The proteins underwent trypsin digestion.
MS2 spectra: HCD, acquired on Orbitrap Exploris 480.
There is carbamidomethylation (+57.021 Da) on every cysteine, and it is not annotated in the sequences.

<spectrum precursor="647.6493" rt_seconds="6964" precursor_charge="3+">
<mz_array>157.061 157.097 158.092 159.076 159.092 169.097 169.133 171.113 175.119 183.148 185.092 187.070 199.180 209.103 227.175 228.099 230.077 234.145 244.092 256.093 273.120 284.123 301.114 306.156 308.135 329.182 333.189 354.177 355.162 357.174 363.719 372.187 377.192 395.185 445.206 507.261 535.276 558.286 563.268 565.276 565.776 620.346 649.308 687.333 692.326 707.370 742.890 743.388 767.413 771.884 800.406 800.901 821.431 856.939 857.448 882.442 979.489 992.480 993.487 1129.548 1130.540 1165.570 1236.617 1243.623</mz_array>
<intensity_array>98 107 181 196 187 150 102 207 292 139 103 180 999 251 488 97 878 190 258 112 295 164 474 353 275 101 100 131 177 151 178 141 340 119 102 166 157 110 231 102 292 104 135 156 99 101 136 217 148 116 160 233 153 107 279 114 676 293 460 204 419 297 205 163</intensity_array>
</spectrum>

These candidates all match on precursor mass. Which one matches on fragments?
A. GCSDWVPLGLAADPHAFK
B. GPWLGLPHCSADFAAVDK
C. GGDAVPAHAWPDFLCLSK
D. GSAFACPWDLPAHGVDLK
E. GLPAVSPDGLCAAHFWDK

Final answer: C, GGDAVPAHAWPDFLCLSK.

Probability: 0.99
Identified fragments: 159.09 [imm. W], 230.08 [b3], 234.15 [y2], 244.09 [GDA internal], 273.12 [a4], 301.11 [b4], 306.16 [PAH internal], 377.19 [PAHA internal], 395.19 [HAW internal], 507.26 [y4], 620.35 [y5], 687.33 [y11²⁺], 767.41 [y6], 882.44 [y7], 979.49 [y8], 1165.57 [y9], 1236.62 [y10]